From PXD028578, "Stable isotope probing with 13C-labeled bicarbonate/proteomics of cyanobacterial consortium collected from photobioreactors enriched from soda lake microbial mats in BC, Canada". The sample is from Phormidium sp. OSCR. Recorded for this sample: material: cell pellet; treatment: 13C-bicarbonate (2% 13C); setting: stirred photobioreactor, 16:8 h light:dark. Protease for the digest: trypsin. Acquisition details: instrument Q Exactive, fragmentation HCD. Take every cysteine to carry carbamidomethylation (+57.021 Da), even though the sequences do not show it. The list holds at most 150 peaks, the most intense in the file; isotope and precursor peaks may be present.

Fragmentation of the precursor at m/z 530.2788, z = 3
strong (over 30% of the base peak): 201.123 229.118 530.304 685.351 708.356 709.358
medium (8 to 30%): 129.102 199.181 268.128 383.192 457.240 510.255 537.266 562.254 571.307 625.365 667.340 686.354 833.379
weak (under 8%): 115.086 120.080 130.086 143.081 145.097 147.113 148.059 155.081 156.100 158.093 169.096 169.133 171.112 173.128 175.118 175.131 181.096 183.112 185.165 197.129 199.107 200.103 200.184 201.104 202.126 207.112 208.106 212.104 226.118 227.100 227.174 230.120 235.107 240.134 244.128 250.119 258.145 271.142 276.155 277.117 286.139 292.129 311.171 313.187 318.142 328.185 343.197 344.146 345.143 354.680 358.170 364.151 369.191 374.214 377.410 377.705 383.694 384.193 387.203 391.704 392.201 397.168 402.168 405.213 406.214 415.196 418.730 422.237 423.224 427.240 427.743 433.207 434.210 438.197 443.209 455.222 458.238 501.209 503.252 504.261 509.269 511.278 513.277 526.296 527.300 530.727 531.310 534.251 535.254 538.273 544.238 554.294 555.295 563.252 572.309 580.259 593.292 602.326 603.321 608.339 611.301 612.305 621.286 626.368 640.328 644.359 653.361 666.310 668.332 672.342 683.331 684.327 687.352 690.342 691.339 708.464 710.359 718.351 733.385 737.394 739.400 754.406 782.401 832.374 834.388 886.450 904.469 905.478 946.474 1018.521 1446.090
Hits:
- VEVDKNPVPTSFEK - 0.99
Modified residues: none
Formula: C71H113N17O24
Theoretical neutral mass: 1587.8144 Da
Precursor mass error: +0.1 ppm
Explained intensity: 68%
Peak assignments:
120.08 → imm. F
129.10 → y1-H2O
130.09 → y1-NH3
147.11 → y1
169.13 → PV-CO internal
171.11 → PT-CO internal
181.10 → PT-H2O internal
197.13 → PV internal
199.11 → PT internal
201.12 → a2
202.13 → a2 iso1
207.11 → SF-CO internal
212.10 → NP internal
229.12 → b2
230.12 → b2 iso1
235.11 → SF internal
244.13 → DK internal
258.15 → y2-H2O
268.13 → PTS-H2O internal
276.16 → y2
277.12 → FE internal
286.14 → PTS internal
311.17 → NPV internal
328.19 → b3
343.20 → VDK internal
344.15 → EVD internal
354.68 → y6²⁺
358.17 → DKN internal
364.15 → SFE internal
383.19 → b7-NH3²⁺
383.69 → b7-NH3²⁺ iso1
384.19 → b7-NH3²⁺ iso2
391.70 → b7²⁺
405.21 → y3-H2O
406.21 → y3-H2O iso1
423.22 → y3
433.21 → PTSF internal
434.21 → PTSF internal iso1
443.21 → b4
455.22 → DKNP internal
457.24 → VDKN internal
510.26 → y4
562.25 → PTSFE internal
563.25 → PTSFE internal iso1
571.31 → b5
572.31 → b5 iso1
593.29 → y5-H2O
611.30 → y5
612.31 → y5 iso1
667.34 → b6-H2O
672.34 → y12-NH3²⁺
685.35 → b6
686.35 → b6 iso1
687.35 → b6 iso2
690.34 → y6-H2O
691.34 → y6-H2O iso1
708.36 → y6
709.36 → y6 iso1
710.36 → y6 iso2
754.41 → a7
782.40 → b7
904.47 → y8
905.48 → y8 iso1
1018.52 → y9
Probably mixed in: LLDDVEGAAR (2+, m/z 529.78): y1 175.12, b2 227.17, y4 374.21, y5 503.25, y6 602.33, y8 832.37